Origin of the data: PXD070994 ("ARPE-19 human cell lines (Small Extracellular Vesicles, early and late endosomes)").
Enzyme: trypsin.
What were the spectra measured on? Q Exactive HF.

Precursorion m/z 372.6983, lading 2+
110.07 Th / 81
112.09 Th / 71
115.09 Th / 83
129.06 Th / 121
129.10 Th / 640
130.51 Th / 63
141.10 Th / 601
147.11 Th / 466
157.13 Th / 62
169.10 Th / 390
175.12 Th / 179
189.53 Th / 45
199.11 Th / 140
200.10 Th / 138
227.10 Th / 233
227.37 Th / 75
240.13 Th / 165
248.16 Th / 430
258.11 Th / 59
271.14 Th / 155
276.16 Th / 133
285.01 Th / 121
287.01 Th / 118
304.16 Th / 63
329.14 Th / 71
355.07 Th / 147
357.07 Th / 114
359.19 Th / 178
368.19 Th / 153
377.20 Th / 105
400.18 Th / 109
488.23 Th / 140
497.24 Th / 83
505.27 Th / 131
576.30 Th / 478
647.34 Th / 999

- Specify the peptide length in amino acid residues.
  It has 7 residues.

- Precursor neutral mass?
  The value is 743.382 Da, the product of (m/z − 1.00728) and 2.

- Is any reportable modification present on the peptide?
  No modification to report.

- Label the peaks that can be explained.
  147.11 -> y1; 248.16 -> y2; 377.20 -> y3; 505.27 -> y4; 576.30 -> y5; 647.34 -> y6; 169.10 -> b2; 240.13 -> b3; 368.19 -> b4; 497.24 -> b5; 129.10 -> y1-H2O; 359.19 -> y3-H2O; 488.23 -> y4-NH3; 141.10 -> a2; 200.10 -> internal-AQ; 271.14 -> internal-AAQ; 329.14 -> internal-AQE; 400.18 -> internal-AAQE

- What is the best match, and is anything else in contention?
  PAAQETK
Match probability: 0.99